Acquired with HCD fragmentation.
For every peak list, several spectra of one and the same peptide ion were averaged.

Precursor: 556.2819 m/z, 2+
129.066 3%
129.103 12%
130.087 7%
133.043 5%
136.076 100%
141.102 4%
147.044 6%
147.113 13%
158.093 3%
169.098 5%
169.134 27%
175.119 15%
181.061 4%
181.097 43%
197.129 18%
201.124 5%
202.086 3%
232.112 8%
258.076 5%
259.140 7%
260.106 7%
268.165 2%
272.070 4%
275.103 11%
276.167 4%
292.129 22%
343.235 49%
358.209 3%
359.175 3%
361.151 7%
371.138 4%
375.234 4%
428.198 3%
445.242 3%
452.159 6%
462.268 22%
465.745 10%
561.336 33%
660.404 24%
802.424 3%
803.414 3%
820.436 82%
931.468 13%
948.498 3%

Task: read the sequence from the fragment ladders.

Precursor (2+) at m/z 556.2819: neutral mass 1110.549 Da.

The y series goes from the C-terminus, and its starting value is water plus a proton (19.018):
y1 175.119: +156.101 = R
y2 276.167: +101.048 = T
y3 375.234: +99.067 = V
y4 462.268: +87.034 = S
y5 561.336: +99.068 = V
y6 660.404: +99.068 = V
y? 820.436: +160.032 = a gap that may be C + G (this step gives no order)
y? 948.498: +128.062 = Q
From the end of the y ladder to the whole peptide (MH+): 163.06 = Y

b series from the N-terminal end, starting value H+ (1.007):
b2 292.129: +291.122 = a gap that may be Q + Y (this step gives no order)
b? 452.159: +160.030 = a gap that may be C + G (this step gives no order)

Putting the steps together: YQ<160.030>VVSVTR. This is not a full sequence.

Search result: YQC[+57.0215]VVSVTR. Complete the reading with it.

- C[+57.0215]: calculated 160.031, observed 160.030
Peptide mass: 1110.549 Da (calculated).

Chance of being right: 99%
Fragment matches:
immonium C(cam) 133.043
immonium Y 136.076
y1-NH3 158.093
y1 175.119
int VT 201.124
int C[+57.0215]V-CO 232.112
y2-NH3 259.140
int C[+57.0215]V 260.106
b2-NH3 275.103
y2 276.167
b2 292.129
y3-NH3 358.209
int C[+57.0215]VV 359.175
y3 375.234
y4-NH3 445.242
b3 452.159
y4 462.268
y8-H2O^2+ 465.745
y5 561.336
y6 660.404
y7-H2O 802.424
y7-NH3 803.414
y7 820.436
y8-NH3 931.468
y8 948.498